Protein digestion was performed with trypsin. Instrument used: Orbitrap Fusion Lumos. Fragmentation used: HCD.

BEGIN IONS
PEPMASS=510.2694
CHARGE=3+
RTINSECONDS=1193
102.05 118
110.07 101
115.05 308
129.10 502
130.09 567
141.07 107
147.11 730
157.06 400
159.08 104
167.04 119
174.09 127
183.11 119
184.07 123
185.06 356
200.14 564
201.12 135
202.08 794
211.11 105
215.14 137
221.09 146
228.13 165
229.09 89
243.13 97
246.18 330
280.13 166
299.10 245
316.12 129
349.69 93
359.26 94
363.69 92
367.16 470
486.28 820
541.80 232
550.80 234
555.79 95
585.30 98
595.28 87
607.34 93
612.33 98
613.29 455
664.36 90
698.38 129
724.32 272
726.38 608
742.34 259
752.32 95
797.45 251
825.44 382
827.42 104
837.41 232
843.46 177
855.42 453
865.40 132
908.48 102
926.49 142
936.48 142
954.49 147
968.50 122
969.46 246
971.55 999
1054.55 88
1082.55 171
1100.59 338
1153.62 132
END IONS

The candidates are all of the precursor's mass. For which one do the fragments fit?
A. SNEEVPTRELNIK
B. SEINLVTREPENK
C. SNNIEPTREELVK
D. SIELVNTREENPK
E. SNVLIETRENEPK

C (SNNIEPTREELVK). Match counts for b and y ions: 3 for A, 1 for B, 11 for C, 2 for D and 3 for E.

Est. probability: 99%
Assigned peaks:
- 147.11: y1
- 246.18: y2
- 359.26: y3
- 971.55: y8
- 486.28: y8(2+)
- 1100.59: y9
- 550.80: y9(2+)
- 607.34: y10(2+)
- 664.36: y11(2+)
- 202.08: b2
- 316.12: b3
- 129.10: y1-18
- 130.09: y1-17
- 541.80: y9-18(2+)
- 184.07: b2-18
- 185.06: b2-17
- 299.10: b3-17
- 174.09: a2
- 200.14: internal NI-28
- 215.14: internal IE-28
- 228.13: internal NI
- 229.09: internal NN
- 243.13: internal IE
- 613.29: internal PTREE
- 726.38: internal PTREEL
- 102.05: immonium E